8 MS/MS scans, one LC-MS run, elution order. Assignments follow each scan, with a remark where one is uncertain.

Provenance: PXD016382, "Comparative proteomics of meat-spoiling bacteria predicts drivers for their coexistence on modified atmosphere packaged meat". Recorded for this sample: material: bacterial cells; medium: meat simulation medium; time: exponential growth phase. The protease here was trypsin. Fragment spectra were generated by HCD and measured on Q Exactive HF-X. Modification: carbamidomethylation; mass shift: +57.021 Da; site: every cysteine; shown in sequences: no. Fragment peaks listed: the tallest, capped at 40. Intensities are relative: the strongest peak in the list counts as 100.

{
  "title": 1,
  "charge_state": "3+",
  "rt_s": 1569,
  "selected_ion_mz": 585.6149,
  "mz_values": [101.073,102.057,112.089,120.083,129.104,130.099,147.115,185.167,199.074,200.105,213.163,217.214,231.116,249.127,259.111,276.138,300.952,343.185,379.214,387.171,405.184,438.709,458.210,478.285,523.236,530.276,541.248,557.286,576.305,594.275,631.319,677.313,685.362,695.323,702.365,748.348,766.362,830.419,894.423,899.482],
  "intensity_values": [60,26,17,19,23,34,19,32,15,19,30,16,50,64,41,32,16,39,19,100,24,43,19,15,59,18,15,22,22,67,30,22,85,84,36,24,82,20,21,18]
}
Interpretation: IHQVSCESEPNETPK (confidence 0.90)
Theoretical neutral mass: 1753.7941 Da | Cleavages seen: 4 of 14 | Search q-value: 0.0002 | Species: Carnobacterium maltaromaticum | Measured neutral mass: 1753.823 Da
Explained peaks:
y1: 147.115
y6: 685.362
y6^2+: 343.185
b3: 379.214
b4: 478.285
y1-H2O: 129.104
imm(Q): 101.073
imm(E): 102.057

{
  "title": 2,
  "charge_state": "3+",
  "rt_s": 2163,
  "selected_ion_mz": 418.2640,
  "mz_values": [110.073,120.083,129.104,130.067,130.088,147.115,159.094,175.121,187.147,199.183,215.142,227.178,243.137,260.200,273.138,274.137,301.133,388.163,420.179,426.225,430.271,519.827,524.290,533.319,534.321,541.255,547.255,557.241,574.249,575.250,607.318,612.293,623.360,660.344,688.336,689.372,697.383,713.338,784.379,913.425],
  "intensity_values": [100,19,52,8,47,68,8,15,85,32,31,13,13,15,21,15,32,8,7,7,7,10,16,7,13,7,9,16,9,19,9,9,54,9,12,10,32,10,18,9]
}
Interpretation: TLGKIEHTIIK (confidence 0.90)
Theoretical neutral mass: 1251.7551 Da | Cleavages seen: 4 of 10 | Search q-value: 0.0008 | Species: Carnobacterium maltaromaticum | Measured neutral mass: 1251.770 Da
Explained peaks:
y1: 147.115
y2: 260.200
y3^2+: 187.147
y9^2+: 519.827
b2: 215.142
y1-H2O: 129.104
y1-NH3: 130.088
internal-II-CO: 199.183
internal-II: 227.178
internal-IE: 243.137
imm(H): 110.073

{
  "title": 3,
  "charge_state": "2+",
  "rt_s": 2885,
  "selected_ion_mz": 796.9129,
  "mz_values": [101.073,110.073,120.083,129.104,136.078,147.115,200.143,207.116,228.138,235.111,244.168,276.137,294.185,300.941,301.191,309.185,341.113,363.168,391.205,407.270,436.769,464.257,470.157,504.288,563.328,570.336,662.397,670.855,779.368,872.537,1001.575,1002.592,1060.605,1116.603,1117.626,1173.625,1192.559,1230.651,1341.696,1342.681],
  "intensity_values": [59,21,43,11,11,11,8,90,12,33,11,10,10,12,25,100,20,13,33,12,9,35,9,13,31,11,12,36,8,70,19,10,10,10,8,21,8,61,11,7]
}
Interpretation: SFQGGDEPLVVYGPK (confidence 0.99)
Theoretical neutral mass: 1591.7882 Da | Cleavages seen: 12 of 14 | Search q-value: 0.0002 | Species: Carnobacterium maltaromaticum | Measured neutral mass: 1591.811 Da
Explained peaks:
y1: 147.115
y2: 244.168
y3: 301.191
y4: 464.257
y5: 563.328
y6: 662.397
y8: 872.537
y8^2+: 436.769
y9: 1001.575
y10: 1116.603
y11: 1173.625
y12: 1230.651
b2: 235.111
b3: 363.168
y1-H2O: 129.104
y13-NH3: 1341.696
y13-H2O^2+: 670.855
a2: 207.116
internal-FQ: 276.137
imm(Q): 101.073
imm(F): 120.083
imm(Y): 136.078

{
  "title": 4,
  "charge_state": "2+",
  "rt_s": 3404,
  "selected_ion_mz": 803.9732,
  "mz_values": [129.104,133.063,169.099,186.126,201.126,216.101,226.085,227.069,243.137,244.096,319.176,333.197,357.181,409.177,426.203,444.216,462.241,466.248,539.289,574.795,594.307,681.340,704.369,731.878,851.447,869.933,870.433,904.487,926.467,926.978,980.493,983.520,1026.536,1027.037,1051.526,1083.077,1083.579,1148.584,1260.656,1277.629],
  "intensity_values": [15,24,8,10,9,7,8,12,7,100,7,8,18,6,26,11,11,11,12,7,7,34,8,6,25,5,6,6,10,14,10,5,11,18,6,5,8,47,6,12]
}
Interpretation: APTPTAAAELSVPLLR (confidence 0.60)
Measured neutral mass: 1605.932 Da
Explained peaks:
b2: 169.099
b6: 539.289

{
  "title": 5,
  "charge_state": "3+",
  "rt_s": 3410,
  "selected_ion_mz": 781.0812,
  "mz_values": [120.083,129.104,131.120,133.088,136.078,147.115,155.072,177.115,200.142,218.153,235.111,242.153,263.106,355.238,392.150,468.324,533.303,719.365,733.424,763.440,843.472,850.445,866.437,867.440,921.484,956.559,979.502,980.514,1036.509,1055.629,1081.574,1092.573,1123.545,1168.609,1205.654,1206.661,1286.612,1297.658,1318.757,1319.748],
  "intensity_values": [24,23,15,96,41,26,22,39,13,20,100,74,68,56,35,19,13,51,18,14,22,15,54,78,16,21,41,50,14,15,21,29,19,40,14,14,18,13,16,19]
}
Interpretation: FKELPEVLVYSDGMTVADISK (confidence 0.45); alternatively FKELPEVLVYSDGMTVADLSK (confidence 0.45)
Measured neutral mass: 2340.222 Da
Explained peaks (first sequence):
y1: 147.115
y5: 533.303
y7: 733.424
y9: 921.484
y10: 1036.509
y11: 1123.545
y12: 1286.612
b7: 843.472
b8: 956.559
b9: 1055.629
y1-H2O: 129.104
imm(F): 120.083
imm(Y): 136.078
Probably mixed in: LQLLIESQLEM[Oxidation]VK, 2+, precursor 780.45. Ions: b2 242.153, b3 355.238, b4 468.324, y7 850.445, y9 1092.573, y10 1205.654

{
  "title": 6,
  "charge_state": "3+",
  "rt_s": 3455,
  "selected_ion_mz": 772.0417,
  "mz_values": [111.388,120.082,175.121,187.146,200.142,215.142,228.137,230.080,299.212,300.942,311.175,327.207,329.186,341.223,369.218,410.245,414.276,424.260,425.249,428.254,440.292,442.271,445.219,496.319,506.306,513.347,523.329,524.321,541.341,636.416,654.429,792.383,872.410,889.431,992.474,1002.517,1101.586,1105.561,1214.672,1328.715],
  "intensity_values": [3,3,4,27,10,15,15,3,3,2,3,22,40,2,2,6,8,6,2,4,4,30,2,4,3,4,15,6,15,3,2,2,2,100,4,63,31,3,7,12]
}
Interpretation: NDDEFYQALLINSAYCHLK (confidence 0.60)
Measured neutral mass: 2313.103 Da
Explained peaks:
y8: 992.474
y9: 1105.561
b2: 230.080
imm(F): 120.082

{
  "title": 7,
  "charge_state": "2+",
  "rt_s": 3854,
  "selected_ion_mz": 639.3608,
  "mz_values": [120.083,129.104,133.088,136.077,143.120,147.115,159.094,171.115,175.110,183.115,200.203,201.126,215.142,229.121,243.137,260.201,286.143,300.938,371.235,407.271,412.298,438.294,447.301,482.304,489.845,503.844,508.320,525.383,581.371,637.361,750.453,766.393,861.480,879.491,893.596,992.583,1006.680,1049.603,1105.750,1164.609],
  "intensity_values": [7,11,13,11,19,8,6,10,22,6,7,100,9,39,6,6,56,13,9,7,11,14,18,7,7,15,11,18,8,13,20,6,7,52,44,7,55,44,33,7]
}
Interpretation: DLGIELETFLK (confidence 0.99)
Theoretical neutral mass: 1276.6915 Da | Cleavages seen: 9 of 10 | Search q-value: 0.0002 | Species: Carnobacterium maltaromaticum | Measured neutral mass: 1276.707 Da
Explained peaks:
y1: 147.115
y2: 260.201
y3: 407.271
y4: 508.320
y5: 637.361
y6: 750.453
y7: 879.491
y8: 992.583
y9: 1049.603
b2: 229.121
b3: 286.143
y1-H2O: 129.104
y7-H2O: 861.480
a2: 201.126
internal-LG-CO: 143.120
internal-LG: 171.115
internal-IE-CO: 215.142
internal-IE: 243.137
imm(F): 120.083

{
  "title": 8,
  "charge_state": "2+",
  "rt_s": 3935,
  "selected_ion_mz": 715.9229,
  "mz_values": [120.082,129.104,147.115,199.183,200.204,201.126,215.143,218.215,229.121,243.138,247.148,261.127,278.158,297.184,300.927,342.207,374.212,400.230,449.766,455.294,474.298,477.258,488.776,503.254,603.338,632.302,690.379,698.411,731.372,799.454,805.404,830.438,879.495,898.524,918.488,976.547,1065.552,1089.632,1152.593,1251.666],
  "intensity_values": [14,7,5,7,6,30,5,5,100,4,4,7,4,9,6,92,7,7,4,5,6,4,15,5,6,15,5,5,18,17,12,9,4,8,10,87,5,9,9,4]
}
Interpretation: DLLIPYIEEVVK (confidence 0.99)
Theoretical neutral mass: 1429.8068 Da | Cleavages seen: 7 of 11 | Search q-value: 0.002 | Species: Carnobacterium maltaromaticum | Measured neutral mass: 1429.831 Da
Explained peaks:
y1: 147.115
y4: 474.298
y5: 603.338
y7: 879.495
y8: 976.547
y8^2+: 488.776
y9: 1089.632
b2: 229.121
b3: 342.207
b4: 455.294
y1-H2O: 129.104
y6-H2O: 698.411
a2: 201.126
internal-IE-CO: 215.143
internal-IE: 243.138
internal-PY: 261.127
internal-IPY: 374.212
internal-PYIE: 503.254
internal-PYIEE: 632.302
internal-PYIEEV: 731.372